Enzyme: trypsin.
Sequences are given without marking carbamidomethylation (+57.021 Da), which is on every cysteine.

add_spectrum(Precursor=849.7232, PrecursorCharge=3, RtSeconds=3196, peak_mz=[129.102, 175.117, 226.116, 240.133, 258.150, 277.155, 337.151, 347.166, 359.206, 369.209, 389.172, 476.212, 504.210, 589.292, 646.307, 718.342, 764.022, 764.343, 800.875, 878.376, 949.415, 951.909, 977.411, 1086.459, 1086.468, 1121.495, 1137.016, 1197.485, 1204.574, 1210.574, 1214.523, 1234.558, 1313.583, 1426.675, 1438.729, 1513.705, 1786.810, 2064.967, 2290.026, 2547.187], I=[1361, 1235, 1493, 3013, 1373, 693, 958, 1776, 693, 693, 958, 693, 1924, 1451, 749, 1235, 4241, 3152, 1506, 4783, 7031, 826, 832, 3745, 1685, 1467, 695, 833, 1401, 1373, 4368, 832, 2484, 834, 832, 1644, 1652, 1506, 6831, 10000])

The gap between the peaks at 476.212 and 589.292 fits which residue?
Taking the difference yields 113.080, in agreement with leucine or isoleucine (L/I), residue mass 113.084.

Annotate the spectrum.
y8 = 949.42, y20 = 2290.03, y7 = 878.38, y10 = 1214.52, y9 = 1086.46, b2-18 = 240.13, y11 = 1313.58, int PGAYD = 504.21, y3 = 347.17, y15 = 1786.81, y13 = 1513.71, y14(2+) = 800.88, b10 = 1121.50, y5 = 589.29, b2 = 258.15, y1 = 175.12, y6 = 718.34, y12 = 1426.68, y10-17 = 1197.49, b11 = 1234.56, b6 = 646.31, y20-17(2+) = 1137.02, y4 = 476.21

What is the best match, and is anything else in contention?
KEPGAYDWSSIVQHACELEGDR
Confidence in the match: 99%

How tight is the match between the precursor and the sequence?
m/z calculated: 849.7238. Resulting error: -0.7 ppm.

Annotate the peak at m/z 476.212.
Ion: y4. m/z: 476.212. Corresponds to the last 4 residues (EGDR), charge 1+.

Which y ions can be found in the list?
y1, y3, y4, y5, y6, y7, y8, y9, y10, y11, y12, y13, y14, y15 and y20.